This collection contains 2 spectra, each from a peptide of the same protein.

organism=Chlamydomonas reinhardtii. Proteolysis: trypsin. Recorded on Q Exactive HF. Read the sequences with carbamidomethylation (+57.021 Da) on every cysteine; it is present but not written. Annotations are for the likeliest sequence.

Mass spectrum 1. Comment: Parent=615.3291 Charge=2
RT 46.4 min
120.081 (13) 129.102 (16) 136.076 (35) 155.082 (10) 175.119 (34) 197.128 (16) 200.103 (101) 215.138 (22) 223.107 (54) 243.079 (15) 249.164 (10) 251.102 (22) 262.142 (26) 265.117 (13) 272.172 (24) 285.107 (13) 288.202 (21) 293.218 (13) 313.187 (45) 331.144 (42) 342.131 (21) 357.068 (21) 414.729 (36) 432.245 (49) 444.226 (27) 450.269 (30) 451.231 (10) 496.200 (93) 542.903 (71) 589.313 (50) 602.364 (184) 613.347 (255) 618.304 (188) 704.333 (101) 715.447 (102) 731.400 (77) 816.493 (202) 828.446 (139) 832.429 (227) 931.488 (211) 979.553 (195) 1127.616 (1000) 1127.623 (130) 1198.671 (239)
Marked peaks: 175.119 -> y1 +R, 288.202 -> y2 +L, 602.364 -> y6, 715.447 -> y7 +L, 816.493 -> y8 +T, 979.553 -> y9 +Y, 251.102 -> b2 +SY, 223.107 -> a2, 136.076 -> imm. Y
Top candidate: SYYTLAAATLR
Confidence: 0.99
Another precursor seems to contribute: AQLAQMAPVVKDEWVR, 3+, precursor 614.33. Ions: 200.103 -> b2, 313.187 -> b3, 589.313 -> y4, 704.333 -> y5, 832.429 -> y6, 1127.623 -> y9

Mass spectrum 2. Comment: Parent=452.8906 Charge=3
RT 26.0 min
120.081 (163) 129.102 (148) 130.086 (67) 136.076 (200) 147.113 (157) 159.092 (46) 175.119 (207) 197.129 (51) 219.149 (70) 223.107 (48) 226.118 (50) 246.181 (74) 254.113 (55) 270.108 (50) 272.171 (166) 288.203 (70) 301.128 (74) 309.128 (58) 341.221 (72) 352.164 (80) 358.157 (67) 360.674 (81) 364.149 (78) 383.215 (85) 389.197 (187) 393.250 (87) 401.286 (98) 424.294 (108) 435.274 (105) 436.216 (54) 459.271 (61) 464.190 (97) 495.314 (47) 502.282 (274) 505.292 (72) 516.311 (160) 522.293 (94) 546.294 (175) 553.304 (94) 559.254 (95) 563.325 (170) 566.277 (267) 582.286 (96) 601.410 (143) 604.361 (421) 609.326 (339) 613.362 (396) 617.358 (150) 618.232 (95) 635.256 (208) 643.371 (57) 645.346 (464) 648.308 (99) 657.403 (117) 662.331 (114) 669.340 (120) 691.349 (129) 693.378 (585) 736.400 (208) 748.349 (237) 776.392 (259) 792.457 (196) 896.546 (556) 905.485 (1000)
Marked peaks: 147.113 -> y1 +K, 246.181 -> y2 +V, 393.250 -> y3 +F, 197.129 -> y3++, 522.293 -> y4 +E, 609.326 -> y5 +S, 464.190 -> b3 +YYH, 635.256 -> b5 +GN, 748.349 -> b6 +L, 129.102 -> y1-H2O, 130.086 -> y1-NH3, 618.232 -> b5-NH3, 120.081 -> imm. F, 136.076 -> imm. Y
Top candidate: YYHGNLSEFVK
Confidence: 0.99

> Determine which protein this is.
Elongation factor EF-3 (CHLRE_14g615950v5, A0A2K3CXL2).

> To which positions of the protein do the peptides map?
YYHGNLSEFVK (716-726), SYYTLAAATLR (733-743).

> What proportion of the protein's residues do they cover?
Residues covered: 22; residues in the protein: 1073; coverage: 2%.